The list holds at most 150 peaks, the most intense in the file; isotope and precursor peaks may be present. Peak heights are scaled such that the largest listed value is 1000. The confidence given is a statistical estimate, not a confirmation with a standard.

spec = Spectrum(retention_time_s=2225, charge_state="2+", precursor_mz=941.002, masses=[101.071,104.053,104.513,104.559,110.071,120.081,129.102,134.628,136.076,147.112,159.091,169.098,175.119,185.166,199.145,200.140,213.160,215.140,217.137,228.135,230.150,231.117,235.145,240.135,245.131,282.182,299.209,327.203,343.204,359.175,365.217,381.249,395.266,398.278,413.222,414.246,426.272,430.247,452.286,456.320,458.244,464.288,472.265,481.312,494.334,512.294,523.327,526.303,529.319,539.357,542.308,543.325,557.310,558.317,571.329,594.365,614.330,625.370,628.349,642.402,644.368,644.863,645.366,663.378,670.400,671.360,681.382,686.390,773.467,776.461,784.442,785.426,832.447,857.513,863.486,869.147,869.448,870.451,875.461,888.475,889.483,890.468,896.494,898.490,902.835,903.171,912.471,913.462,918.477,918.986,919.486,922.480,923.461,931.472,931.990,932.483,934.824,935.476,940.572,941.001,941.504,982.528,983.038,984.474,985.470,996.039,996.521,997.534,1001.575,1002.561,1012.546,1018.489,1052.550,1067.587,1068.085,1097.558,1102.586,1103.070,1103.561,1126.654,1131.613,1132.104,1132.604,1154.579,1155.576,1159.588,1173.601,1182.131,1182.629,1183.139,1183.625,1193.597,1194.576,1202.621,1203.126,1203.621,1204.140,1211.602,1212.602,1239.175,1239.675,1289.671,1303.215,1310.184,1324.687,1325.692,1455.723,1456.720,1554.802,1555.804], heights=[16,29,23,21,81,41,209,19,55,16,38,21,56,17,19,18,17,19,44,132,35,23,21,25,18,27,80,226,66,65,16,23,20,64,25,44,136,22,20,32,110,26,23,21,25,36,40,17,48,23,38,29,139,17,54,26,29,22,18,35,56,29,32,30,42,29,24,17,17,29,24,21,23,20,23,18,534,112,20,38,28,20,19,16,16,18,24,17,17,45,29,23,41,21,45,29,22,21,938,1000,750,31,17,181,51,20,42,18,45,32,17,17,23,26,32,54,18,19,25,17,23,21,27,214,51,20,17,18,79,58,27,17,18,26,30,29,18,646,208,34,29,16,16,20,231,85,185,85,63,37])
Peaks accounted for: 175.119 -> y1 | 414.246 -> y4 | 542.308 -> y5 | 869.448 -> y8 | 984.474 -> y9 | 1097.558 -> y10 | 1154.579 -> y11 | 1211.602 -> y12 | 1324.687 -> y13 | 1455.723 -> y14 | 1554.802 -> y15 | 228.135 -> b3 | 327.203 -> b4 | 426.272 -> b5 | 557.310 -> b6 | 670.400 -> b7 | 784.442 -> b9 | 1012.546 -> b11 | 1193.597 -> y12-H2O | 1194.576 -> y12-NH3 | 875.461 -> y17-NH3++ | 200.140 -> a3 | 299.209 -> a4 | 398.278 -> a5 | 529.319 -> a6 | 642.402 -> a7 | 931.990 -> p-H2O++ | 941.001 -> p++ | 169.098 -> internal AP | 185.166 -> internal LV-CO | 199.145 -> internal VV | 213.160 -> internal LV | 217.137 -> internal MI-CO | 231.117 -> internal VM | 240.135 -> internal APA | 245.131 -> internal MI | 359.175 -> internal MIGG | 101.071 -> immonium Q | 104.053 -> immonium M | 558.317 -> b6 isotope | 870.451 -> y8 isotope | 941.504 -> p++ isotope | 985.470 -> y9 isotope | 1155.576 -> y11 isotope | 1212.602 -> y12 isotope | 1325.692 -> y13 isotope | 1456.720 -> y14 isotope | 1555.804 -> y15 isotope
First choice: GGLVVMIGGLDPTEQAPAR (prob. 99%)
Monoisotopic mass: 1879.9826 Da
Matched intensity: 60%
Bond coverage: 12 of 18
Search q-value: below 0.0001
Protein's organism: Akkermansia muciniphila
Measured neutral mass: 1879.989 Da
Stretches of unproven order: G1-L3, P12-E14, A16-A18

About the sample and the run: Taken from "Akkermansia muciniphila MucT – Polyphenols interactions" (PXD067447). Sample from Akkermansia muciniphila ATCC BAA-835. Experimental condition: strain: MucT (ATCC BAA-835); material: cells; medium: basal medium; treatment: vehicle control; time: 21 h. Proteolysis: trypsin. Peptides were fragmented with HCD and the spectra were recorded on Orbitrap Exploris 480.